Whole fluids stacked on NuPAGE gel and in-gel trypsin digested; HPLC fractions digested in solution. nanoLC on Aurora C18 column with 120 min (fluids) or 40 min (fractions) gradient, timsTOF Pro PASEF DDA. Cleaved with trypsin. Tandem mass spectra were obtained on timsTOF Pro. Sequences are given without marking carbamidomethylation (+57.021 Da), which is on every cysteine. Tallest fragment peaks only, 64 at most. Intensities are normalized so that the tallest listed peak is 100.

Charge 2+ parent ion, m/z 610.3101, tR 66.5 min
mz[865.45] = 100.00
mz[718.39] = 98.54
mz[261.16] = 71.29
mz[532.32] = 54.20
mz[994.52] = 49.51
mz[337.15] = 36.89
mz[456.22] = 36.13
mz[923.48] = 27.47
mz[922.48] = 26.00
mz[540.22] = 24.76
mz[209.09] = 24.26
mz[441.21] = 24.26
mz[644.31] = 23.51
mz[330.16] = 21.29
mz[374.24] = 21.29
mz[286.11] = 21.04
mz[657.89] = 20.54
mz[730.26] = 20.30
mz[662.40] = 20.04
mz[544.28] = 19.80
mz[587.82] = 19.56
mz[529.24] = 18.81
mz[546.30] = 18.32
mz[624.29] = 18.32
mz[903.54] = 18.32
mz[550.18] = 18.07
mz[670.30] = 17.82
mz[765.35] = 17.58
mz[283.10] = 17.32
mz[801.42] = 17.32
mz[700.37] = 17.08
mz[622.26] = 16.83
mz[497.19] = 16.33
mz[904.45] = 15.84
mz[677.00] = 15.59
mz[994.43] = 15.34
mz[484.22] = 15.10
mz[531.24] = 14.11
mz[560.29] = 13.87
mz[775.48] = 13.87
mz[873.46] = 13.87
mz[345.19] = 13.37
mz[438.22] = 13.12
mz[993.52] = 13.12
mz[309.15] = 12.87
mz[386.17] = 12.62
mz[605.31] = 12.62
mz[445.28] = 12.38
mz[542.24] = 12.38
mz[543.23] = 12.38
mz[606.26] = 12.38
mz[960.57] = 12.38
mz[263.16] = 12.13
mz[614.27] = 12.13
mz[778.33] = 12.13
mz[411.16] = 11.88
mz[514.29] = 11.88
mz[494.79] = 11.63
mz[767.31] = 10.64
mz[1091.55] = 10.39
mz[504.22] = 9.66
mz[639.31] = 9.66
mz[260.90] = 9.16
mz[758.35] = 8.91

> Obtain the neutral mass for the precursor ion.
The value is 1218.606 Da, the product of (m/z − 1.00728) and 2.

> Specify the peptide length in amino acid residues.
12 residues in total.

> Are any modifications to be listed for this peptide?
No, there is none to report.

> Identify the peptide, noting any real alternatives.
EPAGFWSALGGK (near certain)

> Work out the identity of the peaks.
y8 (865.45), y7 (718.39), y3 (261.16), y6 (532.32), b4-H2O (337.15), y9 isotope (923.48), y9 (922.48), b2-H2O (209.09), y4 (374.24), b6-H2O (670.30), y7-H2O (700.37), y9-H2O (904.45), b5-H2O (484.22), y10 (993.52), y5 (445.28), y6-H2O (514.29)
Probable second peptide in the scan: GDSGGALFLLNR, 2+, precursor 610.33. Ions: y5 (662.40), y6 (775.48), y8 (903.54), y9 (960.57)